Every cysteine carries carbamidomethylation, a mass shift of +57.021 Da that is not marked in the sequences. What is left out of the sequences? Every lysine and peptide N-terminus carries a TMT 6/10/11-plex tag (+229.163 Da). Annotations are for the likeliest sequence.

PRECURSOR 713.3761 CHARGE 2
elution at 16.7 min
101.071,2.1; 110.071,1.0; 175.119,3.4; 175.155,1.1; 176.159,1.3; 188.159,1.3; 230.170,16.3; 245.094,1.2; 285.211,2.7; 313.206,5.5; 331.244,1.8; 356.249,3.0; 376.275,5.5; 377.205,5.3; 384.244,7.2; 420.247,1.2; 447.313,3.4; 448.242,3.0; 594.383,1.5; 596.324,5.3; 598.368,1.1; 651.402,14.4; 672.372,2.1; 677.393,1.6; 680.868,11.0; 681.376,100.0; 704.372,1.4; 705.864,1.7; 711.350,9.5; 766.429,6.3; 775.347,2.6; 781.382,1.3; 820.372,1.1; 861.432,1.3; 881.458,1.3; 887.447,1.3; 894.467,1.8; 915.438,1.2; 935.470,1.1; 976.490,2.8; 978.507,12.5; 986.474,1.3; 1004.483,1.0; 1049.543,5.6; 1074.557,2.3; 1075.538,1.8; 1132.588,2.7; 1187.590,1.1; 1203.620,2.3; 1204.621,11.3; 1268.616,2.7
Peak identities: y1+ = 376.275, y2+ = 447.313, y3+ = 594.383, y4+ = 651.402, y5+ = 766.429, y6+ = 881.458, y7+ = 978.507, y8+ = 1049.543, b1+ = 377.205, b2+ = 448.242, b5+ = 775.347, b2-CH4SO+ = 384.244, b4-CH4SO+ = 596.324, b5-CH4SO+ = 711.350, b7-CH4SO+ = 915.438, b8-CH4SO+ = 986.474, a2+ = 420.247, prec-CH4SO++ = 681.376, prec-H2O++ = 704.372, whole tag = 230.170
Rank 1: M[Oxidation]APDDGFAK
Match probability: 0.99
Mass error: +0.1 ppm
Explained intensity: 72%
Source protein: Aspartate beta-hydroxylase (ASPH, A0A8V0XMH1)
Location: 492-500
Species: Gallus gallus
Neutral mass: 1424.738 Da

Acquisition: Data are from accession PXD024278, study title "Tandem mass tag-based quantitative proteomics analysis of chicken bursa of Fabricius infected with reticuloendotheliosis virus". The origin of the sample is Gallus gallus. Recorded for this sample: strain: specific-pathogen-free chicken; material: bursa of Fabricius; fraction: 5. Protein cleavage by trypsin. Peptides were fragmented with HCD and the spectra were recorded on Q Exactive Plus.